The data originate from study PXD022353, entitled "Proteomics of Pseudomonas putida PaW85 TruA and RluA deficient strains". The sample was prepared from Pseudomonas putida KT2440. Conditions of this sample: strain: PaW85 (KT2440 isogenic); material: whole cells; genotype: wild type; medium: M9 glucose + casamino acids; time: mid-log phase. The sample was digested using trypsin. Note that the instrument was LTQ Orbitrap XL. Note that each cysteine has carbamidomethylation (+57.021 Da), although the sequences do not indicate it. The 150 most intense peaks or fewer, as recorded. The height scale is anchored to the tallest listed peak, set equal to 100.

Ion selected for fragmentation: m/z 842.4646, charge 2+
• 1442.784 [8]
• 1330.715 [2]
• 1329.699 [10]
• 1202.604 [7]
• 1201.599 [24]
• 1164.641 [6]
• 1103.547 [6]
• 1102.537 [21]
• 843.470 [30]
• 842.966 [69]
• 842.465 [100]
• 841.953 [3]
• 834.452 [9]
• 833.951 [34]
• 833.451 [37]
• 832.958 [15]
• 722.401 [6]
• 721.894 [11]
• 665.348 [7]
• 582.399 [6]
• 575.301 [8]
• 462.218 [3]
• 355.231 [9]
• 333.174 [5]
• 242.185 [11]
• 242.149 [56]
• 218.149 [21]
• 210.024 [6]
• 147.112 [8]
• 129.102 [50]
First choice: LQIKVNEQGVIEDAK
Estimated probability: 99%
Also possible: none close
Molecular formula: C73H126N20O25; Calculated mass: 1682.9203 Da; Error: -3.4 ppm; Bonds covered: 9 of 14; Source protein: Iron-sulfur cluster assembly scaffold protein IscU (iscU, Q88PK7); Protein's organism: Pseudomonas putida; Neutral mass: 1682.915 Da; Order not fixed by the main ion series: L1-Q2, N6-V10
Assignments:
p 2+ 842.47
p 2+ M+1 842.97
b2 242.15
y1-H2O 129.10
p-H2O 2+ 833.45
p-H2O 2+ M+1 833.95
p 2+ M+2 843.47
y11 1201.60
y2 218.15
y10 1102.54
IK internal 242.19
y13 2+ 721.89
y12 1329.70
b3 355.23
p-H2O 2+ M+2 834.45
y1 147.11
y5 575.30
y13 1442.78
y11 M+1 1202.60
y12 2+ 665.35
y10 M+1 1103.55
y13 2+ M+1 722.40
b5 582.40
y3 333.17
y4 462.22